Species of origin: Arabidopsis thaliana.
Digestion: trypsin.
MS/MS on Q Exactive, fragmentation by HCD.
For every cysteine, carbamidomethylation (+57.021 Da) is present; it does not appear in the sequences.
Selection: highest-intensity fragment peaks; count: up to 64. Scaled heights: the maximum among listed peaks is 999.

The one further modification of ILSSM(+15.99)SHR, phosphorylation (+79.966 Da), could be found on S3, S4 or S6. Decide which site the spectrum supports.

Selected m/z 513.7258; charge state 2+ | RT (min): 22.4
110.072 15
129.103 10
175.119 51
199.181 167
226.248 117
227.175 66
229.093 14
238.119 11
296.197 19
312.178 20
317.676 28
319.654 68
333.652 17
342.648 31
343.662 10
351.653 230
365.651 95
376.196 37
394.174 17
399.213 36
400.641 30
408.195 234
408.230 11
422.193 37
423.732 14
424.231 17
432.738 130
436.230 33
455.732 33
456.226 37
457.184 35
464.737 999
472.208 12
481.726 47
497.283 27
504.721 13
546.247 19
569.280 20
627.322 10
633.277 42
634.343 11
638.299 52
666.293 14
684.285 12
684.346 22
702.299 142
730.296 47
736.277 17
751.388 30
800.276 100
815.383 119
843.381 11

Result: site S3, ILS(+79.97)SM(+15.99)SHR. Ion evidence (b3 at 394.174 and y5 at 633.277) fits S3, not S4. With the modification on S3 there is a fit to y3 at 399.213, y4 at 546.247 and y5 at 633.277; with it on S6 there is not.

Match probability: 99%
Annotated peaks:
175.119 y1
312.178 y2
399.213 y3
546.247 y4
633.277 y5
800.276 y6
400.641 y6^2
457.184 y7^2
227.175 b2
394.174 b3
569.280 y5-CH4SO
702.299 y6-H3PO4
736.277 y6-CH4SO
351.653 y6-H3PO4^2
815.383 y7-H3PO4
408.195 y7-H3PO4^2
296.197 b3-H3PO4
199.181 a2
464.737 prec-H3PO4^2
481.726 prec-CH4SO^2
504.721 prec-H2O^2
110.072 H immonium